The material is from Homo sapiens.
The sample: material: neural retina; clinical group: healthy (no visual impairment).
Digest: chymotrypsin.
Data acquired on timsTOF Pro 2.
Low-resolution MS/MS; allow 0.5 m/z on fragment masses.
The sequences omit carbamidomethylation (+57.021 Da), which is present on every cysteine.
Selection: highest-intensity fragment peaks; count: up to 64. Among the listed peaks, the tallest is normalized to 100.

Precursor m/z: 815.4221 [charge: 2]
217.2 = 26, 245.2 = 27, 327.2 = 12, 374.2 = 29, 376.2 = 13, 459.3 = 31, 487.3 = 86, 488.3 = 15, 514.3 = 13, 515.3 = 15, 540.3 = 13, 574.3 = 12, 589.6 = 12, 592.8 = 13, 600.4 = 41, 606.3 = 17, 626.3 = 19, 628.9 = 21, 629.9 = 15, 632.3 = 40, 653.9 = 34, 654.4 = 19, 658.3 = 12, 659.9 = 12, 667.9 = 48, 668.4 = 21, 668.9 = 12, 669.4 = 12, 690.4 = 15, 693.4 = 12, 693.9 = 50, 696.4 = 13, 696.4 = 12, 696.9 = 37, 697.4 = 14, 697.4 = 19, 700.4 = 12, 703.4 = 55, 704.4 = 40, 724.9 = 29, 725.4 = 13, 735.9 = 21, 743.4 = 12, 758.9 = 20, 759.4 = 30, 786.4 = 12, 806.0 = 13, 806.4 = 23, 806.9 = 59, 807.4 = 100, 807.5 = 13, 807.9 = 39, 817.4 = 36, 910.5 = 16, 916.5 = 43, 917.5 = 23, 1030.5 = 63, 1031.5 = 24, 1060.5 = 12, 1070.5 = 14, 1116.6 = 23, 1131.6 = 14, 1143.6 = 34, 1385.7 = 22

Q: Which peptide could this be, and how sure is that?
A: IMELINNVAKAHGGY
Est. probability: 0.99

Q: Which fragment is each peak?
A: 217.2: a2 | 245.2: b2 | 374.2: b3 | 487.3: b4 | 488.3: b4 13C | 600.4: b5 | 628.9: y12 2+ | 632.3: y6 | 667.9: b12 2+ | 693.4: y13 2+ | 696.4: b6-H2O | 697.4: b6-NH3 | 703.4: y7 | 724.9: b14 2+ | 758.9: y14 2+ | 806.4: prec-H2O 2+ | 910.5: b8-NH3 | 916.5: y9 | 917.5: y9 13C | 1030.5: y10 | 1031.5: y10 13C | 1143.6: y11 | 1385.7: y13